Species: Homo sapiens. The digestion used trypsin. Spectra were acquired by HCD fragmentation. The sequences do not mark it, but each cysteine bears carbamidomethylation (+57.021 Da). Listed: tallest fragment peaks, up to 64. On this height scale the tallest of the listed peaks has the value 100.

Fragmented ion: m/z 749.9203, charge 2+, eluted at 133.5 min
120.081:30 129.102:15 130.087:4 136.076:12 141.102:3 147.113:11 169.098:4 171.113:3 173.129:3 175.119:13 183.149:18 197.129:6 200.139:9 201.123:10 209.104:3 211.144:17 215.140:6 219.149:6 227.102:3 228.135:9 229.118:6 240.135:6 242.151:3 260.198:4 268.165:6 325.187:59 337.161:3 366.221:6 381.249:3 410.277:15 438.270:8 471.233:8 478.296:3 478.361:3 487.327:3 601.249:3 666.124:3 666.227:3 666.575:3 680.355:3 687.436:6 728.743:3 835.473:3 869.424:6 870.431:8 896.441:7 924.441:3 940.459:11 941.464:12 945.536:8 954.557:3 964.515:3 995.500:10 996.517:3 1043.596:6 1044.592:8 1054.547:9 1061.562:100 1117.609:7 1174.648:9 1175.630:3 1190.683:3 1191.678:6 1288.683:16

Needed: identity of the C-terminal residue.
Arginine, written R.

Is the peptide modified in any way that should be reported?
No, none.

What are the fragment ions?
y_1	175.119
y_7	835.473
y_8	964.515
y_9	1061.562
y_10	1174.648
y_11	1288.683
b_2	211.144
b_3	325.187
b_4	438.270
b_11-18	1191.678
a_2	183.149
a_4	410.277
int(LN-28)	200.139
int(PE)	227.102
int(LN)	228.135
imm(F)	120.081

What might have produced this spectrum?
- PLNIPELLFATDR (firm)

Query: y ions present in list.
y1, y7, y8, y9, y10 and y11.